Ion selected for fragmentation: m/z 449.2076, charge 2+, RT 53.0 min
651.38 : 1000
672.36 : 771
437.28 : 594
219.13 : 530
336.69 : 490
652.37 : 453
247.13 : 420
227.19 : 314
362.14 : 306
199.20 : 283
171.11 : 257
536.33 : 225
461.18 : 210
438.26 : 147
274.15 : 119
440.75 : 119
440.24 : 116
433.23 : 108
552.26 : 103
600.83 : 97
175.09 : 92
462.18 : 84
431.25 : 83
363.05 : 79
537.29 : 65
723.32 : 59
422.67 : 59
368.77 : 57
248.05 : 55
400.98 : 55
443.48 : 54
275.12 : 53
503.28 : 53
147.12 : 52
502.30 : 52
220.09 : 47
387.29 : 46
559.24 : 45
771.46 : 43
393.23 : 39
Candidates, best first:
1) DMDVYVR (0.99)
PTMs: none | Formula: C38H60N10O13S | Precursor error: -6.2 ppm | Measured neutral mass: 896.401 Da | Order not fixed by the main ion series: D1-M2
Annotation:
m/z 175.09: y1
m/z 274.15: y2
m/z 437.28: y3
m/z 536.33: y4
m/z 651.38: y5
m/z 247.13: b2
m/z 362.14: b3
m/z 461.18: b4
m/z 723.32: b6
m/z 219.13: a2
m/z 433.23: a4
m/z 440.24: p-18^2+
m/z 363.05: b3 isotope
m/z 438.26: y3 isotope
m/z 462.18: b4 isotope
m/z 537.29: y4 isotope
m/z 652.37: y5 isotope

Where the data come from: Taxonomy: Prymnesium parvum. The digesting enzyme was trypsin. Tandem mass spectra were obtained on Orbitrap Fusion by means of CID fragmentation. Fragment tolerance: 0.5 m/z.